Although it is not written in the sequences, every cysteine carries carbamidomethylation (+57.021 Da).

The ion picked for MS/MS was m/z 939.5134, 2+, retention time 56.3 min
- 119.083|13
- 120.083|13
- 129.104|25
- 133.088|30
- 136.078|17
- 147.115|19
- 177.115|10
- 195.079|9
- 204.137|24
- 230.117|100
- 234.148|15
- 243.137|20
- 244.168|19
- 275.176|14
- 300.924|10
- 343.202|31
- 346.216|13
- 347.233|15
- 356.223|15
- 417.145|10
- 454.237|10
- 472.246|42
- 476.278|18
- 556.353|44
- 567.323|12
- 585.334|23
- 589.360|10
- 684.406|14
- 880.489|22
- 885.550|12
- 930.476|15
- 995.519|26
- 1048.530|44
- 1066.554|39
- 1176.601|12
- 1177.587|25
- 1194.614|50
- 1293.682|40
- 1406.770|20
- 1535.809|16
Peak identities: 147.115 = y1 +K | 234.148 = y2 +S | 347.233 = y3 +L | 476.278 = y4 +E | 589.360 = y5 +I | 880.489 = y8 +GSF | 995.519 = y9 +D | 1066.554 = y10 +A | 1194.614 = y11 +Q | 1293.682 = y12 +V | 1406.770 = y13 +L | 1535.809 = y14 +E | 230.117 = b2 +TQ | 343.202 = b3 +I | 472.246 = b4 +E | 585.334 = b5 +L | 684.406 = b6 +V | 129.104 = y1-H2O | 1176.601 = y11-H2O | 1177.587 = y11-NH3 | 454.237 = b4-H2O | 567.323 = b5-H2O | 243.137 = internal IE | 356.223 = internal IEL | 120.083 = Imm-F
Suggested sequence: TQIELVQADGSFIELSK
Posterior probability: 0.99
Mods: none
Chemical formula: C83H136N20O29
Calculated mass: 1876.9782 Da
Bonds covered: 13 of 16
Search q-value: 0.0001
From protein: HD domain-containing protein (RAK27_09530, A0AAW9K3Y3)
Residues: 384-400
Species: Carnobacterium maltaromaticum
Measured neutral mass: 1877.012 Da

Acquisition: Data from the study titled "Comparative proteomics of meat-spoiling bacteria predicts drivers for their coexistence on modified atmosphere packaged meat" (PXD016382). The sample: material: bacterial cells; medium: meat simulation medium; time: exponential growth phase. Protease used: trypsin. Mass spectrometer Q Exactive HF-X, fragmentation HCD.